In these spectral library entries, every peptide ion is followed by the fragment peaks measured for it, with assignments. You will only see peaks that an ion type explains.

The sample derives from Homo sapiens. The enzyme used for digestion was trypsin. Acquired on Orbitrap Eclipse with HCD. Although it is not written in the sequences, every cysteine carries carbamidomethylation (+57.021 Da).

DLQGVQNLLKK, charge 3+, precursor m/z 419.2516
87.056	2	N immonium
88.040	10	a1
101.072	27	Q immonium
129.103	47	y1-H2O
130.087	9	y1-NH3
147.113	16	y1
157.098	5	GV internal
186.088	3	QG internal
199.181	2	LL-CO internal
201.124	100	a2
211.108	2	b2-H2O
227.176	2	LL internal
228.135	5	VQ internal
229.119	12	b2
242.151	1	LQ internal
242.187	4	LK internal
243.109	3	QN internal
257.198	3	y2-H2O
275.208	10	y2
285.156	5	QGV internal
339.167	3	b3-H2O
341.219	2	NLL internal
356.194	3	QNL internal
363.729	5	y6-NH3^2
372.243	3	y6^2
388.293	6	y3
396.189	3	b4-H2O
414.200	2	b4
421.778	2	y7^2
450.289	14	y8^2
501.377	4	y4
505.806	26	y9-NH3^2
514.318	3	y9^2
615.421	9	y5
623.316	5	b6-H2O
726.452	7	y6-NH3
743.479	9	y6
842.545	1	y7
899.570	2	y8
Assignment confidence: 99%

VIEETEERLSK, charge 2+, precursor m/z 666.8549
102.056	5	E immonium
129.103	8	y1-H2O
130.087	5	y1-NH3
147.113	10	y1
185.165	100	a2
213.088	2	ET-H2O internal
213.160	40	b2
215.140	4	IE-CO internal
231.098	4	ET internal
234.145	7	y2
241.082	3	EE-H2O internal
243.135	6	IE internal
259.093	7	EE internal
342.131	2	EET-H2O internal
342.203	7	b3
347.230	2	y3
360.141	2	EET internal
372.177	2	IEE internal
431.737	2	y7^2
471.247	2	b4
487.252	2	y8-H2O^2
496.257	3	y8^2
503.332	6	y4
551.774	10	y9-H2O^2
560.779	20	y9^2
608.316	2	y10-H2O^2
617.322	16	y10^2
632.379	9	y5
657.852	4	prec-H2O^2
743.405	2	y6-H2O
761.417	10	y6
844.454	2	y7-H2O
862.465	25	y7
973.497	5	y8-H2O
986.483	3	b8
991.508	24	y8
1099.566	2	b9
1102.540	14	y9-H2O
1120.551	72	y9
1186.600	3	b10
1233.636	5	y10
Assignment confidence: 99%

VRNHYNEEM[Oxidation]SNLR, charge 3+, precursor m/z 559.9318
136.076	100	Y immonium
158.093	4	y1-NH3
175.119	18	y1
239.151	8	b2-NH3
244.093	4	NE internal
254.144	23	b4^2
256.178	5	b2
278.114	6	YN internal
288.204	7	y2
335.676	19	b5^2
370.221	8	b3
384.184	8	b6-NH3^2
392.697	53	b6^2
402.248	9	y3
448.705	5	b7-NH3^2
457.218	28	b7^2
479.285	22	a4
489.279	27	y4
490.253	7	b4-NH3
507.280	84	b4
513.227	7	b8-NH3^2
521.740	17	b8^2
538.599	36	prec-CH4SO^3
553.928	10	prec-H2O^3
554.258	19	prec-NH3^3
572.316	30	y5-CH4SO
595.256	4	b9^2
636.316	16	y5
642.348	6	a5
670.343	10	b5
701.359	19	y6-CH4SO
765.358	15	y6
784.387	7	b6
830.401	16	y7-CH4SO
876.392	4	y7-H2O
894.400	10	y7
913.433	4	b7
944.446	17	y8-CH4SO
1008.444	11	y8
Assignment confidence: 99%

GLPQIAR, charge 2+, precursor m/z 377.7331
70.066	71	P immonium
86.097	33	L/I immonium
101.072	1	Q immonium
112.088	1	R-NH3 immonium
143.118	69	a2
158.093	2	y1-NH3
171.113	12	b2
175.119	12	y1
185.129	1	IA internal
198.124	6	PQ-CO internal
226.119	19	PQ internal
229.130	2	y2-NH3
246.157	7	y2
284.167	18	y5-NH3^2
292.680	100	y5^2
339.203	4	LPQ internal
342.214	1	y3-NH3
359.241	31	y3
410.240	1	PQIA internal
469.289	3	y4-H2O
470.273	8	y4-NH3
487.300	35	y4
567.326	2	y5-NH3
584.353	56	y5
Assignment confidence: 95%

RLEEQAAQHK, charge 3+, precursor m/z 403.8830
84.045	100	E-H2O immonium
84.082	20	K-NH3 immonium
86.097	4	L/I immonium
101.072	35	Q immonium
102.056	45	E immonium
110.072	36	H immonium
112.088	8	R-NH3 immonium
127.087	4	b2-NH3^2
129.103	16	y1-H2O
130.087	6	y1-NH3
147.113	13	y1
242.138	7	y4^2
242.198	8	a2
266.162	18	y2-H2O
270.193	31	b2
277.657	7	y5^2
284.173	27	y2
328.672	4	b5^2
333.172	8	y6-NH3^2
337.163	6	AQH internal
371.242	6	a3
381.226	6	b3-H2O
394.220	6	y3-H2O
395.204	11	y3-NH3
398.209	10	prec-NH3^3
399.236	49	b3
408.200	5	AAQH internal
412.231	8	y3
483.269	29	y4
500.284	15	a4
510.269	5	b4-H2O
528.279	48	b4
554.306	32	y5
656.337	17	b5
665.337	8	y6-NH3
727.374	5	b6
Assignment confidence: 99%